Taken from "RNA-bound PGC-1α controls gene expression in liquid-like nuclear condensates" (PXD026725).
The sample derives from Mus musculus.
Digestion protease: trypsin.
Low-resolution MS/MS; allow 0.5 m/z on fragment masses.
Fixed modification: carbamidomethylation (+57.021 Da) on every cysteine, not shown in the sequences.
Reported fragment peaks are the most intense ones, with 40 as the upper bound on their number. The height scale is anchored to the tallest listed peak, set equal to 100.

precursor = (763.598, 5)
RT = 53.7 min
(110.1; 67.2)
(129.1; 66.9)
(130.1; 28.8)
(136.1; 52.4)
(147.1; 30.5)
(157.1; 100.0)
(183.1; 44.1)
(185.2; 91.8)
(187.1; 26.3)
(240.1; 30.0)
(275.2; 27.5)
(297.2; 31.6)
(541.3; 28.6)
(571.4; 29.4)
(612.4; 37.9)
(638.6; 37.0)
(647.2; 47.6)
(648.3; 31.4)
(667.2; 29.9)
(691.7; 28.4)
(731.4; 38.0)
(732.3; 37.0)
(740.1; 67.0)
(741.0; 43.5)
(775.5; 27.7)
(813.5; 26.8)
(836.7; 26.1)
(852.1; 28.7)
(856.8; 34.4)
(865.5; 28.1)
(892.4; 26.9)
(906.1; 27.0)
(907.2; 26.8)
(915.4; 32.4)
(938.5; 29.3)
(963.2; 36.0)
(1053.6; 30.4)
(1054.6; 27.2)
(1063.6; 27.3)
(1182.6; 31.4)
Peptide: LALEQQQWLHAHHPLHSVPLPAQEDYYSHLKK 0.90
Molecular formula: C176H261N49O47 | Monoisotopic mass: 3812.9539 Da | Share of listed intensity explained: 48% | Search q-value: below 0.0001 | Protein: Atrophin-1 (Atn1, O35126) | Residues: 1138-1169 | Taxon: Mus musculus | Observed mass: 3812.954 Da
Assignments: 110.1 (H immonium); 129.1 (y1-H2O); 136.1 (Y immonium); 147.1 (y1); 157.1 (a2); 185.2 (b2); 275.2 (y2); 612.4 (y5); 691.7 (y11 2+); 740.1 (y12 2+); 775.5 (y6); 856.8 (y22 3+); 938.5 (y7); 1053.6 (y8); 1182.6 (y9)